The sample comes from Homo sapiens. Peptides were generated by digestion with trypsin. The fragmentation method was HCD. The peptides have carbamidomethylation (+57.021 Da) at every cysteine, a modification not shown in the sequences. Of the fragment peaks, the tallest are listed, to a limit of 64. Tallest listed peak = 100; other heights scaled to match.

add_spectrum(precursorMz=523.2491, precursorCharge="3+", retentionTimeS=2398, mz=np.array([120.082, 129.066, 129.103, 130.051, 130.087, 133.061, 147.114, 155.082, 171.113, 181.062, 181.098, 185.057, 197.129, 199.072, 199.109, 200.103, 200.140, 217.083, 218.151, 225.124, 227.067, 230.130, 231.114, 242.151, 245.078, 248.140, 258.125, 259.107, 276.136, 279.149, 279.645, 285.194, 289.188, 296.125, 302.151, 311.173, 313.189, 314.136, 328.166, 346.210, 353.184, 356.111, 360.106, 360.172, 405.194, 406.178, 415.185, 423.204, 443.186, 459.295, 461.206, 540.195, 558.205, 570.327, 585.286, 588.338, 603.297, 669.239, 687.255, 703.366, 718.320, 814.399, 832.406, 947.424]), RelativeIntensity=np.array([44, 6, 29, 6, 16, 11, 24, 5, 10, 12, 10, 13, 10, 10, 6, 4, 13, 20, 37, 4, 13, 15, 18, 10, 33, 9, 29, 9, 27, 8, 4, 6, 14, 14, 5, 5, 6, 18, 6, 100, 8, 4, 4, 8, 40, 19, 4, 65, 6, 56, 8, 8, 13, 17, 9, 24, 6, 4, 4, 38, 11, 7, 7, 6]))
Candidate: QFFPTDEDEIGAAK
Reliability: very strong
PTMs: none | Calculated mass: 1566.7202 Da | Mass error: +3.4 ppm | Explained intensity: 82% | Cleavages seen: 10 of 13 | Protein's organism: Homo sapiens | Observed mass: 1566.725 Da | Stretches of unproven order: Q1-F2, P4-D6
Ions assigned: 147.11 -> y1+; 218.15 -> y2+; 289.19 -> y3+; 346.21 -> y4+; 459.30 -> y5+; 588.34 -> y6+; 703.37 -> y7+; 832.41 -> y8+; 276.14 -> b2+; 423.20 -> b3+; 129.10 -> y1-H2O+; 130.09 -> y1-NH3+; 200.14 -> y2-H2O+; 570.33 -> y6-H2O+; 814.40 -> y8-H2O+; 258.13 -> b2-H2O+; 259.11 -> b2-NH3+; 405.19 -> b3-H2O+; 406.18 -> b3-NH3+; 603.30 -> b5-H2O+; 718.32 -> b6-H2O+; 248.14 -> a2+; 129.07 -> internal GA; 171.11 -> internal IG; 181.10 -> internal PT-H2O; 199.07 -> internal TD-H2O; 199.11 -> internal PT; 200.10 -> internal GAA; 217.08 -> internal TD; 227.07 -> internal DE-H2O; 242.15 -> internal IGA; 245.08 -> internal DE; 296.13 -> internal PTD-H2O; 313.19 -> internal IGAA; 314.14 -> internal PTD; 360.11 -> internal DED; 415.19 -> internal DEIG; 461.21 -> internal FPTD; 558.21 -> internal PTDED; 120.08 -> imm(F)